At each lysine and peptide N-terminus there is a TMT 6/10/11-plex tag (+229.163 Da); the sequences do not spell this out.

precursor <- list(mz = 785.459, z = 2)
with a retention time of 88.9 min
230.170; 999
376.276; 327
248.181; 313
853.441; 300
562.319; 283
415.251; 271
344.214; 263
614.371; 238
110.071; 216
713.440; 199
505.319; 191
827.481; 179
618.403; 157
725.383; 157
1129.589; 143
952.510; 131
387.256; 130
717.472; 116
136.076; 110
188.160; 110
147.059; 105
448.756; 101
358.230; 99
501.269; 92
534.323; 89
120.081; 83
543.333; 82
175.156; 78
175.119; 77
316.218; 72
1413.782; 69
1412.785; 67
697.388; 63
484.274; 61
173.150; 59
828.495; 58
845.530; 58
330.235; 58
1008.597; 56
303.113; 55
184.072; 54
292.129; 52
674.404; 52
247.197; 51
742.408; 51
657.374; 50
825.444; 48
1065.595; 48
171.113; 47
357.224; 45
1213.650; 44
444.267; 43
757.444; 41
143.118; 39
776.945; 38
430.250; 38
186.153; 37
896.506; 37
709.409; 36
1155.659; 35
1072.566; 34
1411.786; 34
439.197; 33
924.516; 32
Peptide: NAFYQVIEK
ID confidence: 99%
Intensity explained: 56%; Bonds covered: 8 of 8; From protein: Telomerase-binding protein EST1A (SMG6, Q86US8); Location: 646-654; Species: Homo sapiens; Order not fixed by the main ion series: none
Peak assignments:
230.170; 999 whole tag
376.276; 327 y1
248.181; 313 none
853.441; 300 b5
562.319; 283 b3
415.251; 271 b2
344.214; 263 b1
614.371; 238 none
110.071; 216 none
713.440; 199 none
505.319; 191 y2
827.481; 179 none
618.403; 157 y3
725.383; 157 b4
1129.589; 143 none
952.510; 131 b6
387.256; 130 a2
717.472; 116 y4
136.076; 110 imm Y
188.160; 110 none
147.059; 105 none
448.756; 101 none
358.230; 99 none
501.269; 92 none
534.323; 89 a3
120.081; 83 imm F
543.333; 82 none
175.156; 78 none
175.119; 77 none
316.218; 72 a1
1413.782; 69 none
1412.785; 67 none
697.388; 63 a4
484.274; 61 none
173.150; 59 none
828.495; 58 none
845.530; 58 y5
330.235; 58 none
1008.597; 56 y6
303.113; 55 none
184.072; 54 none
292.129; 52 int. YQ
674.404; 52 none
247.197; 51 none
742.408; 51 none
657.374; 50 none
825.444; 48 a5
1065.595; 48 b7
171.113; 47 none
357.224; 45 none
1213.650; 44 none
444.267; 43 none
757.444; 41 none
143.118; 39 none
776.945; 38 parent-NH3(2+)
430.250; 38 none
186.153; 37 none
896.506; 37 none
709.409; 36 none
1155.659; 35 y7
1072.566; 34 none
1411.786; 34 none
439.197; 33 int. FYQ
924.516; 32 a6

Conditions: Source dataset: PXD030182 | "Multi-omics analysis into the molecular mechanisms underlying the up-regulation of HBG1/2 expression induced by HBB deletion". The sample was obtained from Homo sapiens. Sample details: strain: HUDEP2; material: cells; mixed conditions: wild type and HBB knockout. The peptides result from digestion with trypsin. Setup: LTQ Orbitrap, HCD.